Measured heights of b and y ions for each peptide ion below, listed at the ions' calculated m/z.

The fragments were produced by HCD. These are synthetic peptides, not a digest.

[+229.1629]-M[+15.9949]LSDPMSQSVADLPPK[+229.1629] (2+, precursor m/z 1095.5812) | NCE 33
(376.276,29) (y1),
(377.206,6) (b1),
(473.328,14) (y2),
(490.290,3) (b2),
(570.381,100) (y3),
(577.322,3) (b3),
(683.465,32) (y4),
(692.349,24) (b4),
(798.492,4) (y5),
(869.529,6) (y6),
(920.442,3) (b6),
(968.598,2) (y7),
(1007.474,1) (b7),
(1183.688,1) (y9),
(1222.565,1) (b9),
(1270.720,1) (y10),
(1321.633,1) (b10),
(1498.814,5) (y12),
(1507.697,3) (b12),
(1620.781,2) (b13)

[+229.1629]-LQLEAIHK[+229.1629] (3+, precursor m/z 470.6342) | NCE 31
(257.171,100) (y2++),
(313.713,11) (y3++),
(343.254,4) (b1),
(349.232,9) (y4++),
(376.276,53) (y1),
(413.753,2) (y5++),
(470.295,15) (y6++),
(471.313,32) (b2),
(513.335,77) (y2),
(517.813,4) (b7++),
(534.324,1) (y7++),
(584.397,20) (b3),
(626.419,9) (y3),
(697.456,6) (y4),
(713.440,33) (b4),
(784.477,50) (b5),
(826.498,2) (y5),
(897.561,17) (b6)

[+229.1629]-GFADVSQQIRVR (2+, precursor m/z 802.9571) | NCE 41
(175.119,51) (y1),
(274.187,10) (y2),
(287.192,34) (b1),
(430.288,3) (y3),
(434.260,25) (b2),
(443.764,3) (y7++),
(493.299,13) (y8++),
(505.297,16) (b3),
(543.373,3) (y4),
(620.324,100) (b4),
(666.367,10) (b10++),
(671.431,4) (y5),
(719.393,25) (b5),
(799.490,4) (y6),
(806.425,21) (b6),
(886.522,6) (y7),
(934.483,15) (b7),
(985.590,28) (y8),
(1062.542,18) (b8),
(1100.617,4) (y9),
(1171.654,4) (y10),
(1175.626,9) (b9),
(1318.723,6) (y11)

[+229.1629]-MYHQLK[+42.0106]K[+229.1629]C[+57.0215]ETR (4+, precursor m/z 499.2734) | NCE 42
(175.119,26) (y1),
(276.167,45) (y2),
(331.170,12) (b3++),
(361.211,88) (b1),
(395.199,18) (b4++),
(405.209,4) (y3),
(451.741,2) (b5++),
(461.753,20) (y5++),
(477.285,3) (b7+++),
(490.940,2) (y9+++),
(524.274,100) (b2),
(536.794,2) (b6++),
(546.805,24) (y6++),
(565.240,10) (y4),
(603.347,26) (y7++),
(661.333,27) (b3),
(667.377,13) (y8++),
(735.906,2) (y9++),
(789.392,3) (b4),
(817.438,3) (y10++)

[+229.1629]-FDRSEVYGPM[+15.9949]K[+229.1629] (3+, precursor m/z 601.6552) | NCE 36
(310.686,60) (y3++),
(324.687,30) (b3++),
(339.196,30) (y4++),
(368.203,10) (b4++),
(376.276,70) (y1),
(432.724,100) (b5++),
(482.258,30) (b6++),
(492.266,40) (b2),
(523.311,20) (y2),
(563.790,40) (b7++),
(592.301,50) (b8++),
(620.364,20) (y3),
(640.827,10) (b9++),
(677.385,20) (y4),
(713.864,20) (y10++),
(864.441,10) (b5),
(963.510,10) (b6)

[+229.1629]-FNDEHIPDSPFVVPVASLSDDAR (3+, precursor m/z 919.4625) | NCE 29
(246.156,12) (y2),
(361.183,3) (y3),
(436.709,44) (b5++),
(493.251,18) (b6++),
(515.762,8) (y10++),
(563.242,2) (y5),
(565.296,2) (y11++),
(599.291,7) (b8++),
(606.308,8) (b3),
(642.807,12) (b9++),
(691.333,3) (b10++),
(735.351,10) (b4),
(736.891,3) (y14++),
(763.358,5) (y7),
(764.867,27) (b11++),
(814.401,48) (b12++),
(834.395,8) (y8),
(863.936,45) (b13++),
(872.410,24) (b5),
(886.447,12) (y17++),
(933.464,5) (y9),
(942.989,2) (y18++),
(985.494,57) (b6),
(1030.516,100) (y10),
(1129.585,21) (y11),
(1197.574,5) (b8),
(1228.653,8) (y12),
(1256.116,1) (b21++),
(1284.606,3) (b9),
(1375.722,3) (y13),
(1472.774,7) (y14),
(1559.806,5) (y15),
(1674.833,1) (y16),
(1726.864,3) (b13),
(1771.886,10) (y17)

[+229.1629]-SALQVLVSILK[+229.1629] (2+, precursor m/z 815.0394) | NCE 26
(317.202,11) (b1),
(376.276,100) (y1),
(388.239,16) (b2),
(489.360,44) (y2),
(501.323,29) (b3),
(602.444,19) (y3),
(629.382,33) (b4),
(689.476,66) (y4),
(728.450,41) (b5),
(788.544,58) (y5),
(841.534,47) (b6),
(901.628,41) (y6),
(940.603,48) (b7),
(1000.697,17) (y7),
(1027.635,23) (b8),
(1128.755,22) (y8),
(1140.719,8) (b9),
(1241.839,14) (y9),
(1253.803,17) (b10),
(1312.877,7) (y10)

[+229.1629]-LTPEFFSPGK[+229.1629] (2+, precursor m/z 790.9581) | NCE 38
(343.254,100) (b1),
(376.276,24) (y1),
(433.297,7) (y2),
(444.302,70) (b2),
(530.350,99) (y3),
(617.382,35) (y4),
(670.397,14) (b4),
(764.450,11) (y5),
(817.466,9) (b5),
(911.519,8) (y6),
(964.534,6) (b6),
(1040.561,2) (y7),
(1051.566,5) (b7),
(1137.614,15) (y8),
(1238.662,3) (y9)

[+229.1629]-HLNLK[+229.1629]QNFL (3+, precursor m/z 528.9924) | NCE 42
(132.102,4) (y1),
(184.118,9) (b1++),
(240.660,6) (b2++),
(279.170,9) (y2),
(297.682,73) (b3++),
(354.224,10) (b4++),
(367.229,100) (b1),
(480.313,30) (b2),
(532.853,60) (b5++),
(594.356,39) (b3),
(596.882,15) (b6++),
(653.903,18) (b7++),
(707.440,9) (b4),
(878.530,2) (y5)

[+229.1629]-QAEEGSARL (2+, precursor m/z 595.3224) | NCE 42
(132.102,13) (y1),
(288.203,10) (y2),
(358.229,100) (b1),
(359.240,16) (y3),
(429.266,54) (b2),
(503.294,76) (y5),
(529.775,40) (b8++),
(558.308,95) (b3),
(632.336,48) (y6),
(687.351,68) (b4),
(744.373,69) (b5),
(761.379,15) (y7),
(831.405,83) (b6),
(832.416,85) (y8),
(902.442,45) (b7)

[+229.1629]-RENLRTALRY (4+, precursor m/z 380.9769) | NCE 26
(300.186,33) (b5+++),
(446.772,33) (y7++),
(451.266,100) (y3),
(503.793,33) (y8++),
(522.303,67) (y4),
(623.351,67) (y5)

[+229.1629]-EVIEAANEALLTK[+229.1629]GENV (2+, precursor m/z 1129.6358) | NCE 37
(359.213,99) (b1),
(458.281,100) (b2),
(571.365,61) (b3),
(700.408,77) (b4),
(771.445,47) (b5),
(775.451,25) (y5),
(842.482,27) (b6),
(876.499,35) (y6),
(921.043,7) (b13++),
(949.554,2) (b14++),
(956.525,15) (b7),
(989.583,20) (y7),
(1014.075,6) (b15++),
(1071.096,4) (b16++),
(1085.568,19) (b8),
(1102.667,12) (y8),
(1156.605,18) (b9),
(1173.704,11) (y9),
(1269.689,11) (b10),
(1302.747,5) (y10),
(1382.773,5) (b11),
(1416.790,6) (y11),
(1487.827,5) (y12),
(1558.864,3) (y13),
(1687.906,2) (y14)

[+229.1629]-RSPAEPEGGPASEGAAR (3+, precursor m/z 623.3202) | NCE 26
(175.119,10) (y1),
(237.155,6) (b2++),
(321.200,5) (b4++),
(374.215,20) (y4),
(379.693,15) (y8++),
(385.722,100) (b5++),
(408.204,5) (y9++),
(434.248,5) (b6++),
(498.769,42) (b7++),
(503.257,3) (y5),
(527.280,11) (b8++),
(549.762,42) (y12++),
(555.791,20) (b9++),
(590.289,7) (y6),
(604.317,4) (b10++),
(639.836,14) (b11++),
(661.326,4) (y7),
(683.352,5) (b12++),
(698.329,3) (y15++),
(747.873,24) (b13++),
(758.379,10) (y8),
(770.436,10) (b5),
(776.384,4) (b14++),
(811.902,7) (b15++),
(815.401,4) (y9),
(847.421,11) (b16++),
(872.422,18) (y10),
(1098.517,22) (y12)